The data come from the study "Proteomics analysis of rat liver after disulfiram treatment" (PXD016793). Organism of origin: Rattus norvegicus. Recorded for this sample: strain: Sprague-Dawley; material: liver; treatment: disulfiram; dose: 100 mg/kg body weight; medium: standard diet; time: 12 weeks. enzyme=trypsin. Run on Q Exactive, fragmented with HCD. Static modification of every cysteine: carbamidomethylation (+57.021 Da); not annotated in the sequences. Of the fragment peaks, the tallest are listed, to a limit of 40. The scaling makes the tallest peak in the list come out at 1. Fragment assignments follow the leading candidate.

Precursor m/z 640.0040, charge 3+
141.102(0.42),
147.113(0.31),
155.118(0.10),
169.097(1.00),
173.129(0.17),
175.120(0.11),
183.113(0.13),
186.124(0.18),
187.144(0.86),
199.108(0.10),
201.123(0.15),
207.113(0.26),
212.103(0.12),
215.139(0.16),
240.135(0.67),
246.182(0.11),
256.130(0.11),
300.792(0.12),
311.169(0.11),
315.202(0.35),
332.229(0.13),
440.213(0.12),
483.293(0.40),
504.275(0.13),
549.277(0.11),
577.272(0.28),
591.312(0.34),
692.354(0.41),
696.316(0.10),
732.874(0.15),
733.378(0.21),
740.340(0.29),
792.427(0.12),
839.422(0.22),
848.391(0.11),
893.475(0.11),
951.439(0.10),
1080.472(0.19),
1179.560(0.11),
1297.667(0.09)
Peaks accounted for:
y1+	147.113
y3+	315.202
y5+	483.293
y8+	792.427
y9+	893.475
y15++	732.874
b2+	215.139
y2-NH3+	201.123
a2+	187.144
int(PAA)	240.135
int(PAS)	256.130
int(AAPA)	311.169
y15++ 13C	733.378
Best candidate: TLPAAPASTNTTATHPAPAK (confidence 90%)
Modifications: none
Chemical formula: C83H136N24O28
Calculated monoisotopic mass: 1916.9956 Da
Precursor mass error: -2.8 ppm
Bonds covered: 7 of 19
Protein match: Phosphatase and actin regulator 4 (Phactr4, A0A8I6AQY6)
Protein positions: 262-281
Order not shown by the fragments: T1-L2, P3-A5, P6-T11, A13-H15, P16-A17, P18-A19